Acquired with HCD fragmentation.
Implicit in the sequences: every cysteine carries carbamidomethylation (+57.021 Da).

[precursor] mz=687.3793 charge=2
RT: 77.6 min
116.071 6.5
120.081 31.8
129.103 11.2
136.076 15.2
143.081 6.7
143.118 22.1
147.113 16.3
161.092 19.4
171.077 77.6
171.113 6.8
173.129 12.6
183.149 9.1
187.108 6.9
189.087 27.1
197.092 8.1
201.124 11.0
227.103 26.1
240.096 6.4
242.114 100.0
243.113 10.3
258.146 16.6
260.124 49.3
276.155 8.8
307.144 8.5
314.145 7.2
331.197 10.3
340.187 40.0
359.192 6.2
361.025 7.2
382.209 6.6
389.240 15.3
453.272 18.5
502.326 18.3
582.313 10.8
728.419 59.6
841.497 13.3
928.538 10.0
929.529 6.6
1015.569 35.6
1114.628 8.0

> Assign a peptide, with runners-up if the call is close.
{"TSAVSSLPELLEK": "99%"}

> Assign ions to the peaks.
242.11 -> b3-H2O | 171.08 -> b2-H2O | 728.42 -> y6 | 260.12 -> b3 | 340.19 -> internal-LPE | 1015.57 -> y9 | 189.09 -> b2 | 227.10 -> internal-PE | 143.12 -> internal-AV-CO | 161.09 -> a2 | 453.27 -> internal-LPEL | 502.33 -> y4 | 258.15 -> y2-H2O | 147.11 -> y1 | 389.24 -> y3 | 841.50 -> y7 | 173.13 -> internal-SL-CO | 129.10 -> y1-H2O | 201.12 -> internal-SL | 582.31 -> internal-PELLE | 331.20 -> a4 | 928.54 -> y8 | 276.16 -> y2 | 1114.63 -> y10 | 187.11 -> internal-VS | 171.11 -> internal-AV | 359.19 -> b4